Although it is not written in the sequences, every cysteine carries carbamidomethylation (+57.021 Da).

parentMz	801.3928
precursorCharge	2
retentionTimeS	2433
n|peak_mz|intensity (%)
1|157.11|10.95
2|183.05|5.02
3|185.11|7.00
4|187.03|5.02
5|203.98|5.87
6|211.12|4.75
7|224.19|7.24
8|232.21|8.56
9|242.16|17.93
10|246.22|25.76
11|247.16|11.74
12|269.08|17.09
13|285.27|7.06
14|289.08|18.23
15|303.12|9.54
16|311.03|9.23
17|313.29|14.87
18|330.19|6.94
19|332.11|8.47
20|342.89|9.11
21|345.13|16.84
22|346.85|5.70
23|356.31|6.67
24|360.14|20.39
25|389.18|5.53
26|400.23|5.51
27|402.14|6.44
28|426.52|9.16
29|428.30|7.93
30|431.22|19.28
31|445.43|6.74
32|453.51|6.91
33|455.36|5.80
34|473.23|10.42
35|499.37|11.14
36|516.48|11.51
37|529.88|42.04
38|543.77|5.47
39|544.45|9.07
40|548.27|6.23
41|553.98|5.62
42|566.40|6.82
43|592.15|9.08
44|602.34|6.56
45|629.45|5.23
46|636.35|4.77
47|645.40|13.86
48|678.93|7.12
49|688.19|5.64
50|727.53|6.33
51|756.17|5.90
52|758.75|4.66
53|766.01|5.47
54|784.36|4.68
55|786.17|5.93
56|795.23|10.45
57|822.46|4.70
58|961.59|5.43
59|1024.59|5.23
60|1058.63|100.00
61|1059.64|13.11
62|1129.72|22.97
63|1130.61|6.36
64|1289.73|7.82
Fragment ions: 1058.63: y10; 529.88: y10++; 246.22: y2; 1129.72: y11; 242.16: b3; 345.13: y3; 313.29: b4; 645.40: y12++; 1059.64: y10 isotope; 516.48: a6; 157.11: a2; 473.23: b5 or y5; 544.45: b6; 1289.73: y12; 224.19: b3-H2O; 285.27: a4; 185.11: b2; 445.43: a5; 1130.61: y11 isotope; 766.01: y15++; 961.59: y9; 822.46: b9-H2O
Leading candidate: ALGACAPQAECGAVVK (confident, 98%)
Modifications: only the fixed ones; Theoretical neutral mass: 1600.7701 Da; Precursor mass error: +0.6 ppm; Cleavages seen: 9 of 15; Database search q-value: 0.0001; Measured neutral mass: 1600.771 Da; Stretches of unproven order: Q8-A13, V15-K16

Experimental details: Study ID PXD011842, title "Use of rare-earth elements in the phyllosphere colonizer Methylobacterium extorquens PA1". Species of origin: Methylorubrum extorquens PA1. Cells lysed in 8 M urea by sonication, reduced with TCEP, alkylated with iodoacetamide, trypsin-digested, C18-desalted; nanoLC on a 50 cm EASY-Spray C18 column, Orbitrap Fusion DDA top-speed with HCD and ion-trap MS2. Sample conditions: strain: PA1; material: bacterial cells. Proteins were subjected to digestion with trypsin. Measured on Orbitrap Fusion (HCD). Fragment m/z values are accurate only to about 0.5.